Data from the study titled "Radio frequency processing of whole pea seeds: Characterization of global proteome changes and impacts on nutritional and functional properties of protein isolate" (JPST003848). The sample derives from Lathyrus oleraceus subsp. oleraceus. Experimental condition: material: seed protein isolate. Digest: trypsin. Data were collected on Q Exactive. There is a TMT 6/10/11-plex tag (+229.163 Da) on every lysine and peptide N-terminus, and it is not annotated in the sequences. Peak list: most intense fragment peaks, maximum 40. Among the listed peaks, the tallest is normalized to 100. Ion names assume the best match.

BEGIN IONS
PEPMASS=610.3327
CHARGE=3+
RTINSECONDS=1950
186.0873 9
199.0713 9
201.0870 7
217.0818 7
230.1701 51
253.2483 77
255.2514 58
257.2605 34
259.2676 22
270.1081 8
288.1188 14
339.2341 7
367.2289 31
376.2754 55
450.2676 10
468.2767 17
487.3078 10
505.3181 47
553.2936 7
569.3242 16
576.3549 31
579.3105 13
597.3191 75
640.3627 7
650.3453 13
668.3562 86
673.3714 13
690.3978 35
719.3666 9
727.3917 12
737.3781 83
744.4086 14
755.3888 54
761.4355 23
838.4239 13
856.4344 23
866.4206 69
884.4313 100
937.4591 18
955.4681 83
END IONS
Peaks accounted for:
376.2754 y1 +K
505.3181 y2 +E
576.3549 y3 +A
690.3978 y4 +N
761.4355 y5 +A
367.2289 b1 +H
468.2767 b2 +T
597.3191 b3 +E
668.3562 b4 +A
755.3888 b5 +S
884.4313 b6 +E
955.4681 b7 +A
487.3078 y2-H2O
673.3714 y4-NH3
744.4086 y5-NH3
450.2676 b2-H2O
579.3105 b3-H2O
650.3453 b4-H2O
737.3781 b5-H2O
866.4206 b6-H2O
937.4591 b7-H2O
339.2341 a1
569.3242 a3
640.3627 a4
727.3917 a5
856.4344 a6
186.0873 internal AN
199.0713 internal SE-H2O
201.0870 internal EA
217.0818 internal SE
270.1081 internal EAS-H2O
288.1188 internal EAS
230.1701 cleaved tag
Peptide: HTEASEALANAEK [very high, 99%]
Molecular formula: C72[13C]8H131N19[15N]2O27; Precursor error: +1.7 ppm; Observed mass: 1827.976 Da